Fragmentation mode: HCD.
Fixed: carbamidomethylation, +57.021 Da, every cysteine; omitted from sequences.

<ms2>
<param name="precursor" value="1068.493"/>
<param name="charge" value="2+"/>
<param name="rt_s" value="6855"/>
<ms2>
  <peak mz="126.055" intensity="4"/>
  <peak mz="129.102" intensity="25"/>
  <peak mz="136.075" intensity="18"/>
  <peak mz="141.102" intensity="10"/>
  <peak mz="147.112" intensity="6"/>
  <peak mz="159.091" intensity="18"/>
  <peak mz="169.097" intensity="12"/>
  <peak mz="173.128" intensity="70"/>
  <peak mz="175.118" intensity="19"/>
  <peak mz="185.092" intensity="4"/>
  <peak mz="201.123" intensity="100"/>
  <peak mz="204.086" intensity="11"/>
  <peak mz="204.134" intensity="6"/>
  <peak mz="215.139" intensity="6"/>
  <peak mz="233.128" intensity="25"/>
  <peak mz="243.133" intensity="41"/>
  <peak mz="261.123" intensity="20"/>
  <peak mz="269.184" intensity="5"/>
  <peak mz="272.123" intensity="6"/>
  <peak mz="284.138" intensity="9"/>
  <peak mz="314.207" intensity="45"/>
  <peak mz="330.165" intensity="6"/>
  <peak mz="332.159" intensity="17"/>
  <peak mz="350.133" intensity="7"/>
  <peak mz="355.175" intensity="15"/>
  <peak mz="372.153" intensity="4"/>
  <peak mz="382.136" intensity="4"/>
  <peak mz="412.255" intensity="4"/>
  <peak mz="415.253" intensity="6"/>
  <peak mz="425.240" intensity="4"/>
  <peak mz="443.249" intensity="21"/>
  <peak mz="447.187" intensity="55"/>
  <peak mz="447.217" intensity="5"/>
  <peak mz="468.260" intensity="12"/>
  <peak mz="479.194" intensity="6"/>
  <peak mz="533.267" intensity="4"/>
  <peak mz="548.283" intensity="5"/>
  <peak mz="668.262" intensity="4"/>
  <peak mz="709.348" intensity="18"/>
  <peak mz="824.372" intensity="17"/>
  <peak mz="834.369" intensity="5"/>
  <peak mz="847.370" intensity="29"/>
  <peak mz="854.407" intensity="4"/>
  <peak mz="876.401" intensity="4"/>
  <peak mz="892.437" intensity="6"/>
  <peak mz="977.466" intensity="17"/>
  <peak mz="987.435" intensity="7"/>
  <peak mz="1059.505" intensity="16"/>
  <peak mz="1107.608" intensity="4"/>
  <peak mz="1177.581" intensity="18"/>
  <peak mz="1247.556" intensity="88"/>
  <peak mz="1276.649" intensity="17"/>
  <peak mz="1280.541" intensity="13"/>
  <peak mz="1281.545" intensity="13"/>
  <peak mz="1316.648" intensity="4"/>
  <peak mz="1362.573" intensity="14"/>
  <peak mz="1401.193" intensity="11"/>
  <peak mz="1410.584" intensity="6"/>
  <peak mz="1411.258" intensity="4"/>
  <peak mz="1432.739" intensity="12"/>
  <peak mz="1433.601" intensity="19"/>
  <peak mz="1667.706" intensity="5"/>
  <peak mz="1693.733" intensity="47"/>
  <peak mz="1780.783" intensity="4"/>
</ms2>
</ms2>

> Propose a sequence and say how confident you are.
TVLEPYADPYYDYEIER
Estimated probability: 99%

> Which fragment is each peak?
{"136.075": "Imm-Y", "173.128": "a2", "175.118": "y1", "201.123": "b2", "215.139": "internal LE-CO", "233.128": "internal PY-CO", "243.133": "internal LE", "261.123": "internal PY", "314.207": "b3", "332.159": "internal PYA", "350.133": "internal YAD", "415.253": "a4", "425.240": "b4-H2O", "443.249": "b4", "447.187": "internal PYAD", "709.348": "y5", "824.372": "y6", "847.370": "y13++", "987.435": "y7", "1247.556": "y9", "1362.573": "y10", "1693.733": "y13"}

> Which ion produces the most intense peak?
m/z 201.123 is b2: the first 2 residues (TV), charge 1+.